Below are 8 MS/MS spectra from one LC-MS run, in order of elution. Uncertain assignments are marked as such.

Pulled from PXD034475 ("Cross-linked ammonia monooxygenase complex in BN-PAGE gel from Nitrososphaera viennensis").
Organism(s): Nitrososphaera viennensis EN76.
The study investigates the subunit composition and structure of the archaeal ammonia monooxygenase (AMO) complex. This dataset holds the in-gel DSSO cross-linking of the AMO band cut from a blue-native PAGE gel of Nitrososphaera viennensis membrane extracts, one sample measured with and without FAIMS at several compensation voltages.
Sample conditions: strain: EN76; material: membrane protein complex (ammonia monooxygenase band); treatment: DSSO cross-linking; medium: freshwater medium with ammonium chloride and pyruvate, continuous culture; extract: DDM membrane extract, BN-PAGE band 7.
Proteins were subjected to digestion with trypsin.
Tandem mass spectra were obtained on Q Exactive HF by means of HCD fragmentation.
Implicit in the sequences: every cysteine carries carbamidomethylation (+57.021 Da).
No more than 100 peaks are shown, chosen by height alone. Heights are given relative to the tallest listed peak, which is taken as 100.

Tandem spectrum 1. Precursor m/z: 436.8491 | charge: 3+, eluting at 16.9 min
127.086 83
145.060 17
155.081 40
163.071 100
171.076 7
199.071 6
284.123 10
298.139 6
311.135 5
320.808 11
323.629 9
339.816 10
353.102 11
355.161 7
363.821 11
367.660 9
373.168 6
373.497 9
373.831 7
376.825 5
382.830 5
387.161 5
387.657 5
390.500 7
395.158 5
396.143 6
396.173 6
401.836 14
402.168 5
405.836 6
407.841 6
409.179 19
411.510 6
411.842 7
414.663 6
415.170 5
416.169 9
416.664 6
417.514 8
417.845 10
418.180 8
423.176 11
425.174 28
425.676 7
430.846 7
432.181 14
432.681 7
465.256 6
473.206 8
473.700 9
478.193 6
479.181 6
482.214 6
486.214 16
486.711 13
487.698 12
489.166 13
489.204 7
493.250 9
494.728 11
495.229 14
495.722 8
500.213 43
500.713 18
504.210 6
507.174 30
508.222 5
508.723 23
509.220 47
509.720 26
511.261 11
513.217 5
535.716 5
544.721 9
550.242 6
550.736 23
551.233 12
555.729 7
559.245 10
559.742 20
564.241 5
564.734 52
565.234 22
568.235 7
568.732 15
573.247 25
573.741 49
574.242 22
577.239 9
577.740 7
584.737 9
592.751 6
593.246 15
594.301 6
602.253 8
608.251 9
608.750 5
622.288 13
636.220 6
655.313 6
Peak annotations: 127.086 a2+ | 145.060 y2-H2O+ | 155.081 b2+ | 163.071 y2+ | 284.123 b3+ | 298.139 PEA internal | 353.102 AQE(al) internal | 355.161 b4+ | 416.169 b8-H2O++ | 416.664 b8-NH3++ | 417.845 y12+++ | 418.180 y12+++ iso1 | 425.174 b8++ | 425.676 b8++ iso1 | 430.846 prec-H2O+++ | 473.700 b9++ | 500.213 b10-H2O++ | 500.713 b10-H2O++ iso1 | 504.210 y10-H2O++ | 509.220 b10++ | 509.720 b10++ iso1 | 513.217 y10++ | 564.734 b11-H2O++ | 565.234 b11-H2O++ iso1 | 568.732 y11-H2O++ | 573.741 b11++ | 574.242 b11++ iso1 | 608.251 b12-H2O++ | 608.750 b12-H2O++ iso1 | 636.220 b6+ | 655.313 y7-H2O+
Suggested sequence: GPEAQEGRPAESG with an aluminium ion in place of three protons (+23.958 Da); the site is not settled [strong]

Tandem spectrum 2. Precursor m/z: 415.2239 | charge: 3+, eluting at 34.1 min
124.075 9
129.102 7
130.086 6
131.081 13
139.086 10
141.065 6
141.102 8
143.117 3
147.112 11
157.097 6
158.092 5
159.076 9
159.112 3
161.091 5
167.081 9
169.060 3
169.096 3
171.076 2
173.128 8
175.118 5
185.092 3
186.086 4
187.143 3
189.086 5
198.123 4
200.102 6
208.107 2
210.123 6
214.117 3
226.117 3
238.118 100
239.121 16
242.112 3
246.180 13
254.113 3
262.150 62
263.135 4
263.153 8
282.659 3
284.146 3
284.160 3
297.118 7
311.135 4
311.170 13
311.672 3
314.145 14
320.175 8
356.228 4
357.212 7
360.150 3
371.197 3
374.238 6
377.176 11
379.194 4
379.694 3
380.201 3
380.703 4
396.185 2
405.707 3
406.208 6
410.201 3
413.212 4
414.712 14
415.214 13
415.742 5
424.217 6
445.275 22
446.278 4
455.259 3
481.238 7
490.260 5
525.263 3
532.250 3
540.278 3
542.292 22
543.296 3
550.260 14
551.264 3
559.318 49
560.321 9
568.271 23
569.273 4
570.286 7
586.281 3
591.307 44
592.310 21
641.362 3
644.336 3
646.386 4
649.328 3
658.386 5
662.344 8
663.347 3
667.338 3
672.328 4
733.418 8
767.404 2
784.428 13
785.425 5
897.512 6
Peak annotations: 129.102 y1-H2O+ | 130.086 y1-NH3+ | 131.081 a2+ | 141.065 b2-H2O+ | 147.112 y1+ | 159.076 b2+ | 214.117 a3+ | 242.112 b3+ | 246.180 y2+ | 284.160 T(-h2o)SL internal | 311.135 b4-H2O+ | 314.145 NAQ internal | 356.228 y3-H2O+ | 357.212 y3-NH3+ | 374.238 y3+ | 413.212 VNAQ internal | 424.217 b5-H2O+ | 445.275 y4+ | 446.278 y4+ iso1 | 481.238 b6-H2O+ | 542.292 y5-NH3+ | 543.296 y5-NH3+ iso1 | 559.318 y5+ | 560.321 y5+ iso1 | 568.271 b7-H2O+ | 569.273 b7-H2O+ iso1 | 586.281 b7+ | 641.362 y6-NH3+ | 658.386 y6+ | 667.338 b8-H2O+ | 784.428 y8-H2O+ | 785.425 y8-H2O+ iso1 | 897.512 y9-H2O+
Suggested sequence: GTT(-h2o)SLGSVNAQVK [moderate]; or GT(-h2o)TSLGSVNAQVK [very weak]; or GTTS(-h2o)LGSVNAQVK [very weak]
These differ only in where the modification sits.

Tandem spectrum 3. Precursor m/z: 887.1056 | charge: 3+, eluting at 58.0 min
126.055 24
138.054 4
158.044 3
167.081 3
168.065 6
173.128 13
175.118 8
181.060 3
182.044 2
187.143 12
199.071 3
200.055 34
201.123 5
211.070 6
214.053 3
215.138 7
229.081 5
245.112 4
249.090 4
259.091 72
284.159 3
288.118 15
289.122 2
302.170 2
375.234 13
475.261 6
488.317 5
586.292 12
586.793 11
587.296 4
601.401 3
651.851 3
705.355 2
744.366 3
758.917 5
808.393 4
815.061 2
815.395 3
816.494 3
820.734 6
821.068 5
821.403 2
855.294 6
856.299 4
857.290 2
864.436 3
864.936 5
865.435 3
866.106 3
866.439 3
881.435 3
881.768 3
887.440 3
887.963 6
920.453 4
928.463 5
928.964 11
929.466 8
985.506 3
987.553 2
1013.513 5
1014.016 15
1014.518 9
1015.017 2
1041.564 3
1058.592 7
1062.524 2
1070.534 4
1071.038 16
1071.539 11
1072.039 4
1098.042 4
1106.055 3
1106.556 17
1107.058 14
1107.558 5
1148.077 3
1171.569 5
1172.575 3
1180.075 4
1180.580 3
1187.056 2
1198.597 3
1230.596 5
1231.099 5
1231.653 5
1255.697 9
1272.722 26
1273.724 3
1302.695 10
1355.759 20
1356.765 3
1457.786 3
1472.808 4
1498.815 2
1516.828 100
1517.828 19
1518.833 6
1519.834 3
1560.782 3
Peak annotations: 173.128 a2+ | 175.118 y1+ | 201.123 b2+ | 284.159 b3-H2O+ | 302.170 b3+ | 475.261 y4+ | 586.292 y10++ | 586.793 y10++ iso1 | 587.296 y10++ iso2 | 864.436 y15++ | 864.936 y15++ iso1 | 865.435 y15++ iso2 | 881.435 prec-NH3+++ | 881.768 prec-NH3+++ iso1 | 920.453 b17-NH3++ | 928.463 y16++ | 928.964 b17++ | 929.466 b17++ iso1 | 1013.513 y18++ | 1070.534 y19++ | 1106.055 y20++ | 1171.569 y10+ | 1172.575 y10+ iso1
Suggested sequence: SITM(ox)ANGIQLQVTDPDRNVDTAQR [strong]
PTMs: oxidation on M4 | Precursor mass error: -3.1 ppm | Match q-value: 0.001

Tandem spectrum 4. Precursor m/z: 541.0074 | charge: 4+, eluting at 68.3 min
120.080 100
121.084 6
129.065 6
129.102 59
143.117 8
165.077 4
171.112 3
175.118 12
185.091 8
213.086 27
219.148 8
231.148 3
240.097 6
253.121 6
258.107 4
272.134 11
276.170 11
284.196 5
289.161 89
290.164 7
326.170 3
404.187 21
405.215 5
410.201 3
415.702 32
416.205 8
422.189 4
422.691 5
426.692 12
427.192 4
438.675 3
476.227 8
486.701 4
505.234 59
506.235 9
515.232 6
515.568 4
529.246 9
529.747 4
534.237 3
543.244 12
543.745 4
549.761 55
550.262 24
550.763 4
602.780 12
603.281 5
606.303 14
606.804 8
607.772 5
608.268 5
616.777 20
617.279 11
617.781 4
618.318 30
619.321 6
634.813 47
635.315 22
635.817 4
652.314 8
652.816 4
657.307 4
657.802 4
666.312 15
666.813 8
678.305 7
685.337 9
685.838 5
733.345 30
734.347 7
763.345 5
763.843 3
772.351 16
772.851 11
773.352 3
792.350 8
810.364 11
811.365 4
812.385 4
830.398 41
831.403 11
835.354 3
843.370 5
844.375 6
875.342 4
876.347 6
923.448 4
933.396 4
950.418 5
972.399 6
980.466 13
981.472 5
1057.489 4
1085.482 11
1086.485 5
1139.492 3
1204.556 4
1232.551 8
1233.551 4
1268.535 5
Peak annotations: -
Suggested sequence: none found

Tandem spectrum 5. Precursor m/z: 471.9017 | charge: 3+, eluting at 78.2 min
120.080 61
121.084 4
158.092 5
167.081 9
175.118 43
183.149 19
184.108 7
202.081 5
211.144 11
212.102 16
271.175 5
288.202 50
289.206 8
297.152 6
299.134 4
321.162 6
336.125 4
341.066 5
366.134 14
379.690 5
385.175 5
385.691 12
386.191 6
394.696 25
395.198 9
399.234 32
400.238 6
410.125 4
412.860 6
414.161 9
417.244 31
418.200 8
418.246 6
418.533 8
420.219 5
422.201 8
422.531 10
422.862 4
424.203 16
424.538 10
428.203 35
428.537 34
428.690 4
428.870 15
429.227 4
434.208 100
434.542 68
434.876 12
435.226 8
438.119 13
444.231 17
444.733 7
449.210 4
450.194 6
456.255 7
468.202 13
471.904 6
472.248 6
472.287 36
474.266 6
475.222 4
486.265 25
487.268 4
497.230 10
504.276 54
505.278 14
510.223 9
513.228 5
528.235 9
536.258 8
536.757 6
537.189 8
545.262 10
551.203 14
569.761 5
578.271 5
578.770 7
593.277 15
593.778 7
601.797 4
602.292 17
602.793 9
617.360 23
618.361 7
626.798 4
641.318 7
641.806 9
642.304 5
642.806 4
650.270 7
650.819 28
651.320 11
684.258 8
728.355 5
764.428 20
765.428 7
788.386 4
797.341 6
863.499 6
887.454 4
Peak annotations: 120.080 imm(F) | 121.084 imm(F) iso1 | 158.092 y1-NH3+ | 175.118 y1+ | 183.149 a2+ | 211.144 b2+ | 212.102 y3-H2O++ | 271.175 y2-NH3+ | 288.202 y2+ | 289.206 y2+ iso1 | 299.134 PNS internal | 321.162 y5++ | 385.691 y6-H2O++ | 386.191 y6-H2O++ iso1 | 394.696 y6++ | 395.198 y6++ iso1 | 414.161 PNSD internal | 434.208 y11+++ | 434.542 y11+++ iso1 | 434.876 y11+++ iso2 | 435.226 y7-H2O++ | 444.231 y7++ | 444.733 y7++ iso1 | 471.904 prec+++ | 510.223 b5-NH3+ | 513.228 PNSDV internal | 528.235 y4+ | 536.258 y9-H2O++ | 536.757 y9-H2O++ iso1 | 545.262 y9++ | 593.277 y10-H2O++ | 593.778 y10-H2O++ iso1 | 641.318 y5+ | 641.806 y11-H2O++ | 642.304 y11-H2O++ iso1 | 642.806 y11-H2O++ iso2 | 788.386 y6+ | 887.454 y7+
Suggested sequence: LPNSDVFLSEIR with an aluminium ion in place of three protons (+23.958 Da) (unlocalised) [strong]

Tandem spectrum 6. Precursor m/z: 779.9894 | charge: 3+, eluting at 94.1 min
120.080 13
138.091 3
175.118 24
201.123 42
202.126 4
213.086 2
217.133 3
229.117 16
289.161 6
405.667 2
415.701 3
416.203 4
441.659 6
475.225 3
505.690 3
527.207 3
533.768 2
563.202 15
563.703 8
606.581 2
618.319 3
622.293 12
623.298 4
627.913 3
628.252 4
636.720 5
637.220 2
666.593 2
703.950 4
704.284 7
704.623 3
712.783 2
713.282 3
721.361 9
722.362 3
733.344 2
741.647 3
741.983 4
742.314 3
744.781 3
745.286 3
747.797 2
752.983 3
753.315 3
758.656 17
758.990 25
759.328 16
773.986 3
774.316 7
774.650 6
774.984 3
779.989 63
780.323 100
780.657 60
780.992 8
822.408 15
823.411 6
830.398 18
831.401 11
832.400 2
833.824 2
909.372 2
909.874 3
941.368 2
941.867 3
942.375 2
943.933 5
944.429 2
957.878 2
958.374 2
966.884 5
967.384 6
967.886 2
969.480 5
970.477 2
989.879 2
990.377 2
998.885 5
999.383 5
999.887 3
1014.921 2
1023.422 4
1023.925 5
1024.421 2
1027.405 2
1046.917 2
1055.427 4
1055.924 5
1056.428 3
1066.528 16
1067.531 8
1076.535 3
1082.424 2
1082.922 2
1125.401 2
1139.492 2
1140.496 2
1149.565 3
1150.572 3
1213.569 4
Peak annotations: 120.080 imm(F) | 175.118 y1+ | 201.123 a2+ | 202.126 a2+ iso1 | 229.117 b2+ | 475.225 y4+ | 533.768 y9++ | 622.293 y5+ | 623.298 y5+ iso1 | 703.950 y19+++ | 704.284 y19+++ iso1 | 704.623 y19+++ iso2 | 721.361 y6+ | 722.362 y6+ iso1 | 741.647 y20+++ | 741.983 y20+++ iso1 | 742.314 y20+++ iso2 | 758.656 prec-CH4SO+++ | 758.990 prec-CH4SO+++ iso1 | 759.328 prec-CH4SO+++ iso2 | 773.986 prec-H2O+++ | 774.316 prec-NH3+++ | 774.650 prec-NH3+++ iso1 | 774.984 prec-NH3+++ iso2 | 779.989 prec+++ | 780.323 prec+++ iso1 | 780.657 prec+++ iso2 | 780.992 prec+++ iso3 | 822.408 y7+ | 823.411 y7+ iso1 | 833.824 y15++ | 909.372 y17-CH4SO++ | 909.874 y17-CH4SO++ iso1 | 941.368 y17++ | 941.867 y17++ iso1 | 942.375 y17++ iso2 | 966.884 y18-CH4SO++ | 967.384 y18-CH4SO++ iso1 | 967.886 y18-CH4SO++ iso2 | 969.480 y8+ | 970.477 y8+ iso1 | 989.879 y18-H2O++ | 990.377 y18-H2O++ iso1 | 998.885 y18++ | 999.383 y18++ iso1 | 999.887 y18++ iso2 | 1023.422 y19-CH4SO++ | 1023.925 y19-CH4SO++ iso1 | 1024.421 y19-CH4SO++ iso2 | 1046.917 y19-NH3++ | 1055.427 y19++ | 1055.924 y19++ iso1 | 1056.428 y19++ iso2 | 1066.528 y9+ | 1067.531 y9+ iso1 | 1125.401 b11+ | 1149.565 y10-CH4SO+ | 1150.572 y10-CH4SO+ iso1 | 1213.569 y10+
Suggested sequence: DIIDSQGDAGDM(ox)PFTVFANDR + a calcium ion in place of two protons (+37.947 Da) (site open) [strong]

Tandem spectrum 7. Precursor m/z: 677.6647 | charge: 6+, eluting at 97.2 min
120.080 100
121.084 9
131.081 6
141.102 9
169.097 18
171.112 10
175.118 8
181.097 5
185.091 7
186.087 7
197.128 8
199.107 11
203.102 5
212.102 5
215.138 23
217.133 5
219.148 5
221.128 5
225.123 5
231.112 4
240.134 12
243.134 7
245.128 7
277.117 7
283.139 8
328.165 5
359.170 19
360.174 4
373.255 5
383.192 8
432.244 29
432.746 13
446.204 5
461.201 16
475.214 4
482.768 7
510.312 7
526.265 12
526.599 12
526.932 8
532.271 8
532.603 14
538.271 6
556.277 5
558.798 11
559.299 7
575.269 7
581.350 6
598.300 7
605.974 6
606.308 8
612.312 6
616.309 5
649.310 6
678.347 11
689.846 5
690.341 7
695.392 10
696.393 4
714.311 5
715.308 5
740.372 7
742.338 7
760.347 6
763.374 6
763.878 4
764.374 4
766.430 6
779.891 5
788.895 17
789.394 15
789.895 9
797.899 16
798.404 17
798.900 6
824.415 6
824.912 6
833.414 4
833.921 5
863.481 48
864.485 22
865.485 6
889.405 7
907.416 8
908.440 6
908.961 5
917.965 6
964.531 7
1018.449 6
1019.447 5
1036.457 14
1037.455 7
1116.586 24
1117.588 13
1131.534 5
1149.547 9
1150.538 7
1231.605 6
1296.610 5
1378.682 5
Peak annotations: 120.080 imm(F) | 121.084 imm(F) iso1 | 141.102 PA-CO internal | 169.097 PA internal | 171.112 IG internal | 175.118 y1+ | 181.097 PT-H2O internal | 185.091 SP internal | 186.087 GQ internal | 199.107 PT internal | 203.102 TT internal | 212.102 NP internal | 215.138 a2+ | 217.133 PF-CO internal | 225.123 b2-H2O+ | 240.134 PAA internal | 243.134 b2+ | 245.128 PF internal | 277.117 FE internal | 283.139 NPA internal | 359.170 PFN internal | 360.174 PFN internal iso1 | 373.255 y3+ | 383.192 b4-H2O+ | 432.244 y8++ | 432.746 y8++ iso1 | 446.204 NSPF internal | 482.768 y9++ | 510.312 y4+ | 532.271 y15+++ | 532.603 y15+++ iso1 | 575.269 b6+ | 581.350 y5+ | 598.300 PFNPAA internal | 616.309 y12-H2O++ | 689.846 y13-H2O++ | 690.341 y13-NH3++ | 695.392 y6+ | 696.393 y6+ iso1 | 740.372 y14-H2O++ | 742.338 b8-H2O+ | 760.347 b8+ | 766.430 y7+ | 788.895 y15-H2O++ | 789.394 y15-H2O++ iso1 | 789.895 y15-H2O++ iso2 | 797.899 y15++ | 798.404 y15++ iso1 | 798.900 y15++ iso2 | 824.415 y16-H2O++ | 824.912 y16-H2O++ iso1 | 833.414 y16++ | 833.921 y16++ iso1 | 863.481 y8+ | 864.485 y8+ iso1 | 865.485 y8+ iso2 | 889.405 b9-H2O+ | 907.416 b9+ | 964.531 y9+ | 1018.449 b10-H2O+ | 1019.447 b10-H2O+ iso1 | 1036.457 b10+ | 1037.455 b10+ iso1 | 1131.534 b11-H2O+ | 1149.547 b11+ | 1231.605 y12-H2O+ | 1296.610 b12+ | 1378.682 y13-H2O+
Suggested sequence: EIGTSSGQFELFVTTANSPFNPAAPTFD(-h2o)STTPANAHVVR [weak]; or EIGTSSGQFELFVTTANSPFNPAAPTFDST(-h2o)TPANAHVVR [very weak]; or EIGTSSGQFELFVTTANSPFNPAAPTFDS(-h2o)TTPANAHVVR [very weak]; or EIGTSSGQFELFVTTANSPFNPAAPT(-h2o)FDSTTPANAHVVR [very weak]
These differ only in where the modification sits.

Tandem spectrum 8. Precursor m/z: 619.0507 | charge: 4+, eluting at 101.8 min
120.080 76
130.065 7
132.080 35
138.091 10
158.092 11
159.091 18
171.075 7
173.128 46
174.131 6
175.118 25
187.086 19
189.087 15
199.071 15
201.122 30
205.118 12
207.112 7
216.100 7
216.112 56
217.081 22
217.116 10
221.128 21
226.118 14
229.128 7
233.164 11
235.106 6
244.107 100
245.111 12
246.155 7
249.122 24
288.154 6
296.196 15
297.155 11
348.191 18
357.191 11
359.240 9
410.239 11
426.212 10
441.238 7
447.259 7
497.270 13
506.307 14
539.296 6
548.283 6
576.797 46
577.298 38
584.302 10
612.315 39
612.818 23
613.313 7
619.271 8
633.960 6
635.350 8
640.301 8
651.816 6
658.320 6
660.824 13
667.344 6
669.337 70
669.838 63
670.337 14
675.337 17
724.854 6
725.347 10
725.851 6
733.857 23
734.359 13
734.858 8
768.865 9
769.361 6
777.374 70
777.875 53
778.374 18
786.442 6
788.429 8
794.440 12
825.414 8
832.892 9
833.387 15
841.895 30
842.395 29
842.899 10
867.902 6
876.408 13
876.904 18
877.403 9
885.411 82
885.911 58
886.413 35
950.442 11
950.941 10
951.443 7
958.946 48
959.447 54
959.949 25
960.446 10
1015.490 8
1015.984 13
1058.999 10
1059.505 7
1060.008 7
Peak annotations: 120.080 imm(F) | 158.092 y1-NH3+ | 159.091 imm(W) | 173.128 LS-CO internal | 174.131 LS-CO internal iso1 | 175.118 y1+ | 189.087 SE-CO internal | 199.071 SE-H2O internal | 201.122 LS internal | 207.112 FS-CO internal | 216.112 a2+ | 217.081 SE internal | 217.116 a2+ iso1 | 229.128 y2-NH3+ | 235.106 FS internal | 244.107 b2+ | 245.111 b2+ iso1 | 246.155 y2+ | 348.191 SLF internal | 357.191 b3+ | 359.240 y3+ | 426.212 b4-H2O+ | 506.307 y4+ | 539.296 b5-H2O+ | 548.283 y8++ | 576.797 y9++ | 577.298 y9++ iso1 | 612.315 y10++ | 612.818 y10++ iso1 | 635.350 y5+ | 660.824 y11-NH3++ | 669.337 y11++ | 669.838 y11++ iso1 | 670.337 y11++ iso2 | 724.854 y12-H2O++ | 725.347 y12-NH3++ | 725.851 y12-NH3++ iso1 | 733.857 y12++ | 734.359 y12++ iso1 | 734.858 y12++ iso2 | 768.865 y13-NH3++ | 769.361 y13-NH3++ iso1 | 777.374 y13++ | 777.875 y13++ iso1 | 778.374 y13++ iso2 | 832.892 y14-H2O++ | 833.387 y14-NH3++ | 841.895 y14++ | 842.395 y14++ iso1 | 842.899 y14++ iso2 | 876.408 y15-H2O++ | 876.904 y15-NH3++ | 877.403 y15-NH3++ iso1 | 885.411 y15++ | 885.911 y15++ iso1 | 886.413 y15++ iso2 | 958.946 y16++ | 959.447 y16++ iso1 | 959.949 y16++ iso2 | 960.446 y16++ iso3 | 1015.490 y17++ | 1015.984 y17++ iso1 | 1058.999 y18++ | 1059.505 y18++ iso1 | 1060.008 y18++ iso2
Suggested sequence: GWLSLFSESENAGNRW(kyn)EFLAR [strong]
PTMs: oxidation to kynurenine on W16 | Precursor mass error: -3.4 ppm | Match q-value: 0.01